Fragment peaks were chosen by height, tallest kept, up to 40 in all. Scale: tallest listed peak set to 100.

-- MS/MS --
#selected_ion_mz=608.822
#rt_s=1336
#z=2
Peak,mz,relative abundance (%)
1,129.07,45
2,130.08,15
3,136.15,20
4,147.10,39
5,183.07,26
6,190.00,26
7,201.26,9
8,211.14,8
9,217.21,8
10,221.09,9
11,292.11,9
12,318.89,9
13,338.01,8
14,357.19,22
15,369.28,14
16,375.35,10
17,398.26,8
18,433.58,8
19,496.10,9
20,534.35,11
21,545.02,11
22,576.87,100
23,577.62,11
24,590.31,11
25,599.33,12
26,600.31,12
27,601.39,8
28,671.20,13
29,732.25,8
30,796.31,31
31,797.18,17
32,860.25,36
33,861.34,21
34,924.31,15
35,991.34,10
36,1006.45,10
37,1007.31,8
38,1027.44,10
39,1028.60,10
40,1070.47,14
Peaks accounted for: 129.07 y1-H2O, 147.10 y1, 190.00 b1, 357.19 y3, 732.25 b6, 860.25 b7, 861.34 b7 iso1, 1027.44 y9, 1070.47 b9
Candidate peptides:
- [Acetyl]-M[Oxidation]EASRVQPIK | almost certain
PTMs: acetylation on the N-terminus and oxidation on M1 | Chemical formula: C51H89N15O17S | Protein: Small ribosomal subunit protein eS28 (rps28.L, A0A974DZW0) | Organism: Xenopus laevis | Observed mass: 1215.629 Da

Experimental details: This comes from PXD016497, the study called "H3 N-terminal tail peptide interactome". The analysed material came from Xenopus laevis. Sample conditions: material: egg extract; extract: biotinylated H3.3 N-terminal tail peptide pull-down, streptavidin beads. The proteins had been digested by trypsin. Mass spectrometer: Orbitrap Fusion. Fragmentation method: HCD. Expect fragment mass errors of up to 0.5 m/z.